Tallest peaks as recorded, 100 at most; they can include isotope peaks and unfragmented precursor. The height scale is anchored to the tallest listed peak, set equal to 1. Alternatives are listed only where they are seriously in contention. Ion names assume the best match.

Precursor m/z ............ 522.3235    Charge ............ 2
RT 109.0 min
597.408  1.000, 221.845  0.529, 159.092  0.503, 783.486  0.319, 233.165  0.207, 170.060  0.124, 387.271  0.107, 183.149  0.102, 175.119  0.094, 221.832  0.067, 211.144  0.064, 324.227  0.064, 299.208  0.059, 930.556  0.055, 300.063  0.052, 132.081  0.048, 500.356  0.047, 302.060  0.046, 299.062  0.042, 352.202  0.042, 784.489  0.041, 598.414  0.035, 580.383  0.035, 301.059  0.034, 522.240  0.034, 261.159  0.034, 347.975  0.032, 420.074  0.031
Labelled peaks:
- 175.119: y1
- 387.271: y3
- 500.356: y4
- 597.408: y5
- 299.208: y5^2
- 783.486: y6
- 930.556: y7
- 261.159: b2
- 580.383: y5-NH3
- 233.165: a2
- 183.149: int(PL-CO)
- 211.144: int(PL)
- 324.227: int(PLL)
- 159.092: W immonium
- 598.414: y5+i
- 784.489: y6+i
Candidates:
  IFWPLLVR [very strong, 99%]
Elemental formula: C54H82N12O9; Calculated monoisotopic mass: 1042.6328 Da; Precursor mass error: -0.3 ppm; Bond coverage: 6 of 7; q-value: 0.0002; Source protein: Anthranilate phosphoribosyltransferase (KK1_003568, A0A151SRD3); Taxon: Cajanus cajan; Residues the ladder does not order: L6-V7

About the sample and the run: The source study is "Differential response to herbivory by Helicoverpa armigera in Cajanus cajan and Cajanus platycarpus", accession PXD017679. The sample under study is from Cajanus cajan. Sample conditions: material: leaf. Proteolytic enzyme: trypsin. The spectra were recorded on Q Exactive HF.